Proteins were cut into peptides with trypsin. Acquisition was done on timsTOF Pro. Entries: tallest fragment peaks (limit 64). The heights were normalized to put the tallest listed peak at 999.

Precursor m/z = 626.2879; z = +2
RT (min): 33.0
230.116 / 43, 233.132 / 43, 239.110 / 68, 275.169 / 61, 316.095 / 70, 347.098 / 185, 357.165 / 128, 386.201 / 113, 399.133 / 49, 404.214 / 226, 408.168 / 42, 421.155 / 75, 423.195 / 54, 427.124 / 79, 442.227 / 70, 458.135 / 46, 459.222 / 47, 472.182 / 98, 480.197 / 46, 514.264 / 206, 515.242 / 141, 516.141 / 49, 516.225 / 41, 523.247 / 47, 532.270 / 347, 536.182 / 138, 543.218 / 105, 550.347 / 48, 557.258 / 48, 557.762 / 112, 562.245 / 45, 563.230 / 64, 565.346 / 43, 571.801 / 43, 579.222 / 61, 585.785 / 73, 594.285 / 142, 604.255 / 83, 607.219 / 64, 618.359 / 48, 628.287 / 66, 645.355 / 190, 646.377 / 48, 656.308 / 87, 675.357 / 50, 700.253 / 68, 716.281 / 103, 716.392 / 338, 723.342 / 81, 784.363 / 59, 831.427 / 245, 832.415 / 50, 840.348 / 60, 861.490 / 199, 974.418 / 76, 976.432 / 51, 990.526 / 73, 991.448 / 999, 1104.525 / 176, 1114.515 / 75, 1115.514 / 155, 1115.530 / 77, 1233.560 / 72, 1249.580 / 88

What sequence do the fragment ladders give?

The 2+ precursor at m/z 626.2879 corresponds to a neutral mass of 1250.561 Da.

The y-ion series, read from the C-terminus, with a start of 19.018 (water plus a proton):
y(n) 275.169: +256.151 = a gap that may be K + Q (this step gives no order)
y(n) 404.214: +129.045 = E
y(n) 532.270: +128.056 = Q
y(n) 645.355: +113.085 = L/I
y(n) 716.392: +71.037 = A
y(n) 831.427: +115.035 = D
y(n) 991.448: +160.021 = C(+57.02)
y(n) 1104.525: +113.077 = L/I
Final y -> MH+: 147.04 = M(+15.99)

b ladder, read from the N-terminal end, beginning with a proton (1.007):
b(n) 421.155: +420.148 = a gap (residues unknown)
b(n) 536.182: +115.027 = D
b(n) 607.219: +71.037 = A

Result: M[Oxidation]LC[Carbamidomethyl]DALQE[256.151 Da], incomplete where a mass is shown. Any L could be I.

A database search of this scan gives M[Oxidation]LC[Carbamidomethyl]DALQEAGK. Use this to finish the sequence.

The gap of 256.151 is AGK, calculated 256.154.
Total: 1250.564 Da calculated, 1250.561 Da from the precursor.

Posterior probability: 99%
Peak assignments:
a2	233.13
y3	275.17
internal C[Carbamidomethyl]DA	347.10
y4-H2O	386.20
y4	404.21
b3	421.16
internal ALQE	442.23
b4-CH4SO	472.18
y5-H2O	514.26
y5-NH3	515.24
y5	532.27
b4	536.18
b5-CH4SO	543.22
a5	579.22
parent-CH4SO 2+	594.29
b5	607.22
y6	645.36
b6-CH4SO	656.31
y7	716.39
b7-CH4SO	784.36
y8	831.43
y9-NH3	974.42
y9	991.45
y10	1104.53